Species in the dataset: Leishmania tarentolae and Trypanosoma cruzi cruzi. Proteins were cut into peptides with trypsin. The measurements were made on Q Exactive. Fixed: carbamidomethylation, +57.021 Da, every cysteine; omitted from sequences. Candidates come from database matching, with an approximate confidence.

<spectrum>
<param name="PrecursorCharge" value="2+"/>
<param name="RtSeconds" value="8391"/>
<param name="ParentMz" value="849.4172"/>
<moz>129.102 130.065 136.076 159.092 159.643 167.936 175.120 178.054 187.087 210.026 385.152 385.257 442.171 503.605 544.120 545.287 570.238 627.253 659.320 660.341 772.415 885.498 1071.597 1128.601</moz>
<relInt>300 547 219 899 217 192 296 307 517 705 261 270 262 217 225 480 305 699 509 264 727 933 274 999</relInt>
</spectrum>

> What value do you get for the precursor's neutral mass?
Applying (m/z − 1.00728) × 2 yields 1696.820 Da.

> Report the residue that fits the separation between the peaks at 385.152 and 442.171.
Peak-to-peak difference 57.019; matches glycine (G), residue mass 57.021.

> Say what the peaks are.
1128.601 is y9, 885.498 is y7, 159.092 is Imm-W, 772.415 is y6, 627.253 is b6, 545.287 is y4, 570.238 is b5, 175.120 is y1, 385.257 is y3, 442.171 is b4, 385.152 is b3

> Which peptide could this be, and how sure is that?
[-17.0265]-QSWGQGWLLNCPLR, confident, 99%

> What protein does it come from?
Uncharacterized protein (LtaPh_3028000, A0A640KTM2, Leishmania tarentolae), residues 114 to 127.

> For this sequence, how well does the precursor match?
The calculated m/z equals 849.4145; accordingly, the error equals +3.2 ppm.

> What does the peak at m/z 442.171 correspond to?
m/z 442.171 is due to b4, that is, the first 4 residues (QSWG), charge 1+.

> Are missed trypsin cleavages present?
None present.